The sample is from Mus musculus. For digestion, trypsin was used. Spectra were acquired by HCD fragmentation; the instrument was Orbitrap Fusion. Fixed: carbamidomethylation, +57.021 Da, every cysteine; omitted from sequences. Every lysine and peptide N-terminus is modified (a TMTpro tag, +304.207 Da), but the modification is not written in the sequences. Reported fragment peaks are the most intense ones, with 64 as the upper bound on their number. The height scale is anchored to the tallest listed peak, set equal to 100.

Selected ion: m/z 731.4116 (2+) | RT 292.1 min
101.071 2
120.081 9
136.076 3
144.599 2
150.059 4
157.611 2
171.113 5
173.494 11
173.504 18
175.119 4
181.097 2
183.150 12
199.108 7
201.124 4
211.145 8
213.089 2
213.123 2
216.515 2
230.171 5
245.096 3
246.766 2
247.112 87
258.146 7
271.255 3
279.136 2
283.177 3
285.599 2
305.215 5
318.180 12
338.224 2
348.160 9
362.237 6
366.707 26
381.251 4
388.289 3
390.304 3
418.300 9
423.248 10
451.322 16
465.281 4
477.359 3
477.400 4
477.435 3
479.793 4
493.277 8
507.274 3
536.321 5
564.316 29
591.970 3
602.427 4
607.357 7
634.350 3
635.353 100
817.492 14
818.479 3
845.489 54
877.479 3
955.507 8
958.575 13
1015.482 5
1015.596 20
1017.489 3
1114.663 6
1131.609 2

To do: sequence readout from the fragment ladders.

Precursor m/z 731.4116, charge 2+, neutral mass 1460.809 Da.

The y ions, taken from the C-terminus, build up from water plus a proton (19.018):
y1 150.059: +131.041 = M
y2 247.112: +97.053 = P
y3 348.160: +101.048 = T
From the final y ion to the full peptide (MH+): 1113.66 = an open gap

b series, read from the N-terminus, beginning at a proton (1.007):
b1 362.237: +361.230 = G with the terminal +304.21
b2 493.277: +131.040 = M
b3 564.316: +71.039 = A
b4 635.353: +71.037 = A
b6 845.489: +210.136 = a gap that may be L/I + P (this step gives no order)
b7 958.575: +113.086 = L/I
b8 1015.596: +57.021 = G
b9 1114.663: +99.067 = V
From the last b ion up to MH+ less water: 329.14 = an open gap

That gives GMAA(210.136 Da)LGVTPM; these steps do not settle the rest. L = Leu or Ile.

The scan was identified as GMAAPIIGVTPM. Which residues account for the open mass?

- PI: calculated 210.137, observed 210.136
The whole peptide comes to 1460.806 Da, against 1460.809 measured.

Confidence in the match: 99%
Ion assignments:
635.353 b4
247.112 y2
845.489 b6
564.316 b3
1015.596 b8
817.492 a6
958.575 b7
183.150 PI-28 internal
348.160 y3
211.145 PI internal
493.277 b2
258.146 GVT internal
199.108 TP internal
607.357 a4
362.237 b1
1114.663 b9
171.113 IG internal
536.321 a3
305.215 intact tag
150.059 y1
465.281 a2
201.124 VT internal
381.251 PIIG internal
181.097 TP-18 internal